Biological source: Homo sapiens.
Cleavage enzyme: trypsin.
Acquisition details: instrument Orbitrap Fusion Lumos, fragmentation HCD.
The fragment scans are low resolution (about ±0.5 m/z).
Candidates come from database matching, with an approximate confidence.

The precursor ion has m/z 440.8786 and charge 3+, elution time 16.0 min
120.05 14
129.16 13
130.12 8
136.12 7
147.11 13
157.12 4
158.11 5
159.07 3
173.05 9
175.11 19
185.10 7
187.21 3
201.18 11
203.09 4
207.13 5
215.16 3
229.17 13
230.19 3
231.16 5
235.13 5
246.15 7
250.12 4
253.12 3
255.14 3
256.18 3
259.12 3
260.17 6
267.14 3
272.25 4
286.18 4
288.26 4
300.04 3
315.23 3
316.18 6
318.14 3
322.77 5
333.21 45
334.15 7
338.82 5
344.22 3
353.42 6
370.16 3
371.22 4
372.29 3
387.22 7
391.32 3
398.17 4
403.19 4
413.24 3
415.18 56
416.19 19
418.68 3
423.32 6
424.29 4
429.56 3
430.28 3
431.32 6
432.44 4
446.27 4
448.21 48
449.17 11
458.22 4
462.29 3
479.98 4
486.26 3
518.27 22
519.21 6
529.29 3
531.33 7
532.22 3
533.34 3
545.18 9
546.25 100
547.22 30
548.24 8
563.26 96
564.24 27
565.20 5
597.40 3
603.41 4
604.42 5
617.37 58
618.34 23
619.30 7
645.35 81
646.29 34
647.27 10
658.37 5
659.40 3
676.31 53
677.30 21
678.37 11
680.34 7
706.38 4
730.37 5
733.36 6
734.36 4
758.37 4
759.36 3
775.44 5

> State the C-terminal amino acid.
It is arginine (R).

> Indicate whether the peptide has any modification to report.
None.

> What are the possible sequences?
REEMVLDDSAR, probability 0.99

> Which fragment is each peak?
a1 129.16
y1 175.11
y2-NH3 229.17
y2 246.15
b2 286.18
y3 333.21
a3 387.22
b3 415.18
b3 M+1 416.19
y4 448.21
y4 M+1 449.17
y9^2 or a4 518.27
b4 546.25
b4 M+1 547.22
y5 563.26
y5 M+1 564.24
b5 645.35
b5 M+1 646.29
y6 676.31
y6 M+1 677.30
y7 775.44

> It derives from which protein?
Sarcoplasmic/endoplasmic reticulum calcium ATPase 1 (ATP2A1, O14983), residues 573 to 583.

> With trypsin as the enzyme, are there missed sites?
1 left uncut: after R1.